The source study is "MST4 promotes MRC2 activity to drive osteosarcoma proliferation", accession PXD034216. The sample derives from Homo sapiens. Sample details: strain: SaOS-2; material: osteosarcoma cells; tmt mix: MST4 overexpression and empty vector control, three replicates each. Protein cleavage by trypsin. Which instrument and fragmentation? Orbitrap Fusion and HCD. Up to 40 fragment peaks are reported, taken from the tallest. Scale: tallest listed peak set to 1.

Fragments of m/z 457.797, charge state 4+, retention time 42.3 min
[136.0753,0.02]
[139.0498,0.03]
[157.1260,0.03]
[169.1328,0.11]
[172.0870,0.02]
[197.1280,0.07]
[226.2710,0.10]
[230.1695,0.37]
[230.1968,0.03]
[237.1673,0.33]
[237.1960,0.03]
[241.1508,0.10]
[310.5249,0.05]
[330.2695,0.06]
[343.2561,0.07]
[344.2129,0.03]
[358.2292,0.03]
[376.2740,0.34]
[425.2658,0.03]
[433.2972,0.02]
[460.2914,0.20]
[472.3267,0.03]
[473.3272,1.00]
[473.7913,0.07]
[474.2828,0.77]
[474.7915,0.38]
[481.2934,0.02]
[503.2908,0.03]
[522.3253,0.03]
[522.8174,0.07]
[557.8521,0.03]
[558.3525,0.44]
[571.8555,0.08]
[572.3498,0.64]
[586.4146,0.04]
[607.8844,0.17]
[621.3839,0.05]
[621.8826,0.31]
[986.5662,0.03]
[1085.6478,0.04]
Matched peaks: 376.2740 y1, 473.3272 y2, 237.1673 y2++, 586.4146 y3, 343.2561 b1, 503.2908 b2, 474.2828 b4++, 522.8174 b5++, 572.3498 b6++, 621.8826 b7++, 169.1328 internal-PV-CO, 197.1280 internal-PV, 230.1695 whole tag
Best hit: (tmt)-IC(cam)SK(tmt)PVVLPK(tmt), 0.99
PTMs: a TMT 6/10/11-plex tag on the N-terminus, carbamidomethylation on C2, a TMT 6/10/11-plex tag on K4 and a TMT 6/10/11-plex tag on K10
Theoretical neutral mass: 1827.1624 Da
Intensity explained: 66%
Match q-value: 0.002
Protein: DNA-dependent protein kinase catalytic subunit (PRKDC, P78527)
Position in protein: 490-499
Taxon: Homo sapiens
Measured neutral mass: 1827.159 Da